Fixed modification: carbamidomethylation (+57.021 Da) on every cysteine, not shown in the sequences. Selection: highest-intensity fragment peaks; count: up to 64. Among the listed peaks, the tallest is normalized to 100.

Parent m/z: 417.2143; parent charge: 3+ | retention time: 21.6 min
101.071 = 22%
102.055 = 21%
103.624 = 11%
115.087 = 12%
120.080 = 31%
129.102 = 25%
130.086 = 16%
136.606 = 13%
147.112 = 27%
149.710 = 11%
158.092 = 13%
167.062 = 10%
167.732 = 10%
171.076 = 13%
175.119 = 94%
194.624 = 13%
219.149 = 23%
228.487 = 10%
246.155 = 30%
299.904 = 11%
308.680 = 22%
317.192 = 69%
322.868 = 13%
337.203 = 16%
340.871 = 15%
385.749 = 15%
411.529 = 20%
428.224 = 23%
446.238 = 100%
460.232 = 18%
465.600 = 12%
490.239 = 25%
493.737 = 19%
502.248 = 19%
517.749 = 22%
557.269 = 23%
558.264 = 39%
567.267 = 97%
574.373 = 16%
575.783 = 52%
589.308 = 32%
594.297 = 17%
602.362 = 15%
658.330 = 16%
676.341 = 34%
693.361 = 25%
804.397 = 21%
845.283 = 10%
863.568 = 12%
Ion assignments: y1+ (175.12) | y2+ (246.16) | y3+ (317.19) | y4+ (446.24) | y9++ (502.25) | y10++ (575.78) | b5+ (589.31) | b6+ (676.34) | b7+ (804.40) | y1-NH3+ (158.09) | y4-H2O+ (428.22) | y5-NH3+ (557.27) | y10-NH3++ (567.27) | b6-H2O+ (658.33) | b9-H2O++ (493.74) | a2+ (219.15) | FRAD internal (490.24) | immonium Q (101.07) | immonium E (102.06) | immonium F (120.08)
ID: VFRADSQEAAR
Conf.: high, 99%
Formula: C52H84N18O18; Calculated monoisotopic mass: 1248.6211 Da; Bond coverage: 8 of 10; Source protein: DUF4097 domain-containing protein (BATR1942_15440, A0ABM5M1I2); Protein's organism: Bacillus atrophaeus; Neutral mass: 1248.621 Da; Order taken from the database: R3-D5

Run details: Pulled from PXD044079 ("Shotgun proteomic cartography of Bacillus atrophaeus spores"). Sample from Bacillus atrophaeus ATCC 9372. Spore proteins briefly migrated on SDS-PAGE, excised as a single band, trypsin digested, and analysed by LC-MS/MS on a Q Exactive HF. For digestion, trypsin was used. MS used: Q Exactive HF.